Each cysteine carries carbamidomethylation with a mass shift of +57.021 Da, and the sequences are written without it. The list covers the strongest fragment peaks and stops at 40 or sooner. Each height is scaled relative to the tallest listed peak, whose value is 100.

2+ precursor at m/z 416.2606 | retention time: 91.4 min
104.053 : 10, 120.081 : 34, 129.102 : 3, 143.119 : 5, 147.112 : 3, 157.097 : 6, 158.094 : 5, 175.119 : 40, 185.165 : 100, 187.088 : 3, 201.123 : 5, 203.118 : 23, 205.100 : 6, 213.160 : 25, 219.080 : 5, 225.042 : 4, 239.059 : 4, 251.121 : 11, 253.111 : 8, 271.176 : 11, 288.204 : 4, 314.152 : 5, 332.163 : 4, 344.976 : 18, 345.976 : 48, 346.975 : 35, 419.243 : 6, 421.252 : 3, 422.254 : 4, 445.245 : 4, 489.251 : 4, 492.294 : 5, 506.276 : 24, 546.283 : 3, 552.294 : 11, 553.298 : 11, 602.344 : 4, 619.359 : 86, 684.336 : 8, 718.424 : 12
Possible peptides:
  LVLSMLR (firm)
Modified residues: none
Elemental formula: C37H70N10O9S
Theoretical neutral mass: 830.5048 Da
Mass error: +2.2 ppm
Intensity explained: 57%
Backbone bonds with an ion: 6 of 6
Source protein: Uncharacterized protein (CHLRE_04g217908v5, A0A2K3DTD6)
Measured neutral mass: 830.507 Da
Order not shown by the fragments: none
Assigned peaks: 185.165 a2+, 619.359 y5+, 175.119 y1+, 213.160 b2+, 506.276 y4+, 718.424 y6+, 271.176 y2-NH3+, 104.053 M immonium, 419.243 y3+, 158.094 y1-NH3+, 201.123 int LS, 219.080 int SM, 314.152 int LSM-H2O, 489.251 y4-NH3+, 332.163 int LSM, 445.245 int LSML, 288.204 y2+

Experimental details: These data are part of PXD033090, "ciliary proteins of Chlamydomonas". Sample origin: Chlamydomonas reinhardtii. Protein digestion was performed with trypsin. Fragmentation was carried out by HCD, with Q Exactive HF as the instrument.